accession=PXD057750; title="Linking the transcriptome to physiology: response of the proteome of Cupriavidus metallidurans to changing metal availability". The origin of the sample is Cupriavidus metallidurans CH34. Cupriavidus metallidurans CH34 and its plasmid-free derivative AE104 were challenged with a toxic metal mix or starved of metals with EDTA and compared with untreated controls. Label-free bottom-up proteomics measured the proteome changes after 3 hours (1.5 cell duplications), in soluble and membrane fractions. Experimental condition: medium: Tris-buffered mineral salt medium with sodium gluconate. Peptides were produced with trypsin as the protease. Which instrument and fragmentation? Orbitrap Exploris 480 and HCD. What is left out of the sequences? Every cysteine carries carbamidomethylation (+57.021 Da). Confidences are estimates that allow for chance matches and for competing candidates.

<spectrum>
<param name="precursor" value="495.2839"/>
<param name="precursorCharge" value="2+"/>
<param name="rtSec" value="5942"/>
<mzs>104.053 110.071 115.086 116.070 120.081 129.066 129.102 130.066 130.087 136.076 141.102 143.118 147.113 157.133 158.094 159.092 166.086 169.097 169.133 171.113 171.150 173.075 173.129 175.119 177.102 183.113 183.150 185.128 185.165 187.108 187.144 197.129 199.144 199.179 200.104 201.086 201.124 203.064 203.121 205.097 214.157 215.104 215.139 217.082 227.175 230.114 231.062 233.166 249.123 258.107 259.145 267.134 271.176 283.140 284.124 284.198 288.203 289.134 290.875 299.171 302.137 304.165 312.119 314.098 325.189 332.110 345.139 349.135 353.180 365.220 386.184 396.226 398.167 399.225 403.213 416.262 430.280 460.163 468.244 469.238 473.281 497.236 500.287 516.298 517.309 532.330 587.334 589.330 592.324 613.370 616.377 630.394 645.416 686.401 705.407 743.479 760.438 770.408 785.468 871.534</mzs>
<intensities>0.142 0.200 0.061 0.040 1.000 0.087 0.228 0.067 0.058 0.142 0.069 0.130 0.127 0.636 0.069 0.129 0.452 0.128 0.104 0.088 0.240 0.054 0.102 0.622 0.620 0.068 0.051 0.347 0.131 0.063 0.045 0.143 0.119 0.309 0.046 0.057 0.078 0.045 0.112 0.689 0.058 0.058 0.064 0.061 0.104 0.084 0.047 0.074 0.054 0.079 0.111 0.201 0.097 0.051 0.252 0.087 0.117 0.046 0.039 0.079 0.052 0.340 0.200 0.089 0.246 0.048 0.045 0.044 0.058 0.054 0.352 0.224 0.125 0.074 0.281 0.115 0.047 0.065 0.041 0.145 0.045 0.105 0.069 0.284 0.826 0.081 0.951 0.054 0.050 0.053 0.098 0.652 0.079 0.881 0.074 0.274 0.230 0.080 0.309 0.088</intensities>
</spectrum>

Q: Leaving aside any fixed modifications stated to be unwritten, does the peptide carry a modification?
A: None to report.

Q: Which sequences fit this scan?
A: GFVVALPMR
Posterior probability: 99%

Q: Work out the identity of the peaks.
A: immonium M (104.053), immonium F (120.081), y1-NH3 (158.094), y1 (175.119), a2 (177.102), b2 (205.097), int VAL (284.198), y2-NH3 (289.134), b3 (304.165), y3-NH3 (386.184), y3 (403.213), y4 (516.298), y5 (587.334), y6 (686.401), y7 (785.468)

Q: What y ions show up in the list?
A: y1, y3, y4, y5, y6 and y7.

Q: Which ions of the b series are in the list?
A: b2 and b3.

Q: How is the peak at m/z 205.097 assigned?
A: m/z 205.097 is due to b2, that is, the first 2 residues (GF), charge 1+.

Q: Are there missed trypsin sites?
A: None.